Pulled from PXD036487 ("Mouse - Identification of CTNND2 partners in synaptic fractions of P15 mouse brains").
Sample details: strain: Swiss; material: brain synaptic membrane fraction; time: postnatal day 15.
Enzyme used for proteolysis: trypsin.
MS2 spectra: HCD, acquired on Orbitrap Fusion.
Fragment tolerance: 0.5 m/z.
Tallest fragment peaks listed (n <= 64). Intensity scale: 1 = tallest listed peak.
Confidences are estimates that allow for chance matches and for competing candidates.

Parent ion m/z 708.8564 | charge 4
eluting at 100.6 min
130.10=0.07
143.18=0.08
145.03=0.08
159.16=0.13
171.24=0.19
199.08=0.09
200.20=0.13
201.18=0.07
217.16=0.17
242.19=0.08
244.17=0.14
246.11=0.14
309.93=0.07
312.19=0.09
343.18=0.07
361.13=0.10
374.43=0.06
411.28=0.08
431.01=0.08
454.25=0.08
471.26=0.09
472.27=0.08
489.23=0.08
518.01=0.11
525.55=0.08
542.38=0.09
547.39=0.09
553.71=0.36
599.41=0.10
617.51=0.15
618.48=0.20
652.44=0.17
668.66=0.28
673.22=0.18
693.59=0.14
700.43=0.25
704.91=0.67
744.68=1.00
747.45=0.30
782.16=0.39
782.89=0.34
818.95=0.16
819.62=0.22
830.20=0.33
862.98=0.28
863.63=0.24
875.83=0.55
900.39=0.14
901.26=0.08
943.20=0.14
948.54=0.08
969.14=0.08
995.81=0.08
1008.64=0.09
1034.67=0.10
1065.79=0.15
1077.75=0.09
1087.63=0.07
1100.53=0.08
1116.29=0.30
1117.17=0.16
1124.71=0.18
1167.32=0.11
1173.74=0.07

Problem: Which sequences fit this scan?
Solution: SGTDQITNMLIHETWASSIEALMRK
Certainty: 99%

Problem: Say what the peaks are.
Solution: 130.10 -> y1-NH3, 145.03 -> b2, 159.16 -> Imm-W, 246.11 -> b3, 309.93 -> y5^2, 343.18 -> b4-H2O, 361.13 -> b4, 374.43 -> y6^2, 431.01 -> y7^2, 471.26 -> b5-H2O, 489.23 -> b5, 518.01 -> y9^2, 547.39 -> y4, 553.71 -> y14^3 or y10^2, 618.48 -> y5, 744.68 -> y19^3, 747.45 -> y6, 782.16 -> y20^3, 830.20 -> y14^2, 900.39 -> b16^2, 943.20 -> y16^2, 948.54 -> b9, 1008.64 -> y17^2, 1034.67 -> y9, 1065.79 -> y18^2, 1087.63 -> y10-H2O, 1116.29 -> y19^2

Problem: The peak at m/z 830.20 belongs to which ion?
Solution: mz=830.20; ion=y14^2; description=the last 14 residues (HETWASSIEALMRK), charge 2+

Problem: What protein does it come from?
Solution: A-kinase anchor protein SPHKAP (Sphkap, Q6NSW3), residues 1281 to 1305.

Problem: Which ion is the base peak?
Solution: m/z 744.68 is due to y19^3, that is, the last 19 residues (TNMLIHETWASSIEALMRK), charge 3+.